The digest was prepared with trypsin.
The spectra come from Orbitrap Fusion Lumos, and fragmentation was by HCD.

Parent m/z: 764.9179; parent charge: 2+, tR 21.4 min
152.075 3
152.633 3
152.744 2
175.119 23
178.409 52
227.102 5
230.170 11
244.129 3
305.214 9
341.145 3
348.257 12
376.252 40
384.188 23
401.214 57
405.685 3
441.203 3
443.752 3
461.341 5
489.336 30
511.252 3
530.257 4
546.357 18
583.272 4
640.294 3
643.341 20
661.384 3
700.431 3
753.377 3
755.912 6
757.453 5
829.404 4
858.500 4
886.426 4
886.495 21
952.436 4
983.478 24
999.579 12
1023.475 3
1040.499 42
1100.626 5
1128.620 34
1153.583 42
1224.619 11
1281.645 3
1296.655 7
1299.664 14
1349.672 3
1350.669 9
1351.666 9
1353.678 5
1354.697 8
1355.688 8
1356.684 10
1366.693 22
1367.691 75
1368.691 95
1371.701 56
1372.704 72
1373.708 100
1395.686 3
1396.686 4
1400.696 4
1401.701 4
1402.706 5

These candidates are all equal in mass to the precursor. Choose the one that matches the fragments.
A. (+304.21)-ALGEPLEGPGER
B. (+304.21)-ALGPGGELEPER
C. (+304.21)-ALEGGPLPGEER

Candidate B, (+304.21)-ALGPGGELEPER.

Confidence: 99%
Peak identities: y1 175.119; y3 401.214; y4 530.257; y5 643.341; y7 829.404; y8 886.426; y9 983.478; y10 1040.499; y11 1153.583; b1 376.252; b2 489.336; b3 546.357; b5 700.431; b6 757.453; b7 886.495; b8 999.579; b9 1128.620; y3-NH3 384.188; y10-NH3 1023.475; a1 348.257; a2 461.341; a7 858.500; a9 1100.626; p-H2O²⁺ 755.912; internal EP 227.102; internal PGGE 341.145; internal PGGELE 583.272; cleaved tag 305.214